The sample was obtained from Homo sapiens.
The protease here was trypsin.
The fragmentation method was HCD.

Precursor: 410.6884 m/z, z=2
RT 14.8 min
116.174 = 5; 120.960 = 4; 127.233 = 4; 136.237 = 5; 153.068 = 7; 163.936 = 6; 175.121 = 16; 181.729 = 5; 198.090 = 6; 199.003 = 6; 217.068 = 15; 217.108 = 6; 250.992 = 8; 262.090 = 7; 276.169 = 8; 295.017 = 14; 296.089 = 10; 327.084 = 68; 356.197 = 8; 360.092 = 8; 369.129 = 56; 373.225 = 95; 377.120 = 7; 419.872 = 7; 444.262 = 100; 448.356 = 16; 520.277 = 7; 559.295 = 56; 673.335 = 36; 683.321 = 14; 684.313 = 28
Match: M[Oxidation]NDAPTR
ID confidence: 99%
Chemical formula: C31H53N11O13S
Theoretical neutral mass: 819.3545 Da
Backbone bonds with an ion: 6 of 6
From protein: Alpha-N-acetylgalactosaminide alpha-2,6-sialyltransferase 5 (ST6GALNAC5, Q9BVH7)
Protein's organism: Homo sapiens
Labelled peaks: 444.26 y4; 373.23 y3; 559.30 y5; 673.34 y6; 175.12 y1; 360.09 b3-NH3; 276.17 y2; 356.20 y3-NH3; 262.09 b2; 377.12 b3; 198.09 b2-CH4SO